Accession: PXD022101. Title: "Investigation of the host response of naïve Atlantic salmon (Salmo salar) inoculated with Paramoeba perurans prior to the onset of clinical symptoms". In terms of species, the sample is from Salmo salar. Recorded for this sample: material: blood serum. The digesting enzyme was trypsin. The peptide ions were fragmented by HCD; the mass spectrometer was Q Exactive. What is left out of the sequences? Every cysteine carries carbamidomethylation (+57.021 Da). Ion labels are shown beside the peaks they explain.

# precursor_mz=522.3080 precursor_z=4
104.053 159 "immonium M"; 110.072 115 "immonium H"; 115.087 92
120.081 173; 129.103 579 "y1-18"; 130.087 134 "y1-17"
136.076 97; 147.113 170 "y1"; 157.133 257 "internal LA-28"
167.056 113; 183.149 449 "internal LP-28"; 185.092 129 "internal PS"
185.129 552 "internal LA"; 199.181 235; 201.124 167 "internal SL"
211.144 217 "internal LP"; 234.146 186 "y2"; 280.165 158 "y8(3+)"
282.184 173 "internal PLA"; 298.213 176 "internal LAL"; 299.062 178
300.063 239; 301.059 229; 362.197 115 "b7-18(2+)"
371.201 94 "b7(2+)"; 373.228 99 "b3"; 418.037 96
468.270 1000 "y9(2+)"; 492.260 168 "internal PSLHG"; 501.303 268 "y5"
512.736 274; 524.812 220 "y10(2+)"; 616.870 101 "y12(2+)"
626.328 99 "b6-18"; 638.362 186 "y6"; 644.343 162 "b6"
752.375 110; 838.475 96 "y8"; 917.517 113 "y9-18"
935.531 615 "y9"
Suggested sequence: MKLPSSPLALLPSLHGPLSK, near certain, 99%
Modified residues: none | Precursor mass error: +0.4 ppm | Matched intensity: 79% | Source protein: Apolipoprotein B-100 (apoba, A0A1S3SQ44) | Location: 206-225 | Taxon: Salmo salar | Precursor neutral mass: 2085.203 Da